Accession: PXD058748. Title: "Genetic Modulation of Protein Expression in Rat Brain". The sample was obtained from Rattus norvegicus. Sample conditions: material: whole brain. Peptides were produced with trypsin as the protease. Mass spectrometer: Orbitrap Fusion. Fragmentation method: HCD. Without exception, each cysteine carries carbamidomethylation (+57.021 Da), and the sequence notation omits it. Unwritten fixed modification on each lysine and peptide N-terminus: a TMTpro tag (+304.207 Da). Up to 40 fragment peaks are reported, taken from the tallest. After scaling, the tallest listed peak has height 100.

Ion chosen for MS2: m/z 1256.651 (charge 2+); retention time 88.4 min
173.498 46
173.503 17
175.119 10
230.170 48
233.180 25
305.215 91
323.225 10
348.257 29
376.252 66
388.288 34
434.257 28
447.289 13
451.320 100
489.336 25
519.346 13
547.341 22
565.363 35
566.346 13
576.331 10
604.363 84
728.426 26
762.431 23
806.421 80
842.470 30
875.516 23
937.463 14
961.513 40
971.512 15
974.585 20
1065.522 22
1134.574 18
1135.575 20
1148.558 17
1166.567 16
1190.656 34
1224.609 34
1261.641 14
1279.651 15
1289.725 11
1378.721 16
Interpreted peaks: 305.215 = tag ion, 348.257 = a1, 376.252 = b1, 451.320 = y1, 489.336 = b2, 565.363 = y2, 604.363 = b3, 728.426 = y3, 806.421 = b5, 842.470 = y4, 937.463 = b6, 971.512 = y5, 1065.522 = b7, 1134.574 = y6, 1135.575 = y6 isotope, 1148.558 = b8-H2O, 1166.567 = b8, 1261.641 = b9-H2O, 1279.651 = b9, 1378.721 = b10
Candidate: ALDSDMQTLVYENYNK (99%)
Chemical formula: C98[13C]14H176N22[15N]4O36S
Calculated mass: 2511.2812 Da
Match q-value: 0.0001
Measured neutral mass: 2511.287 Da
Stretches of unproven order: S4-D5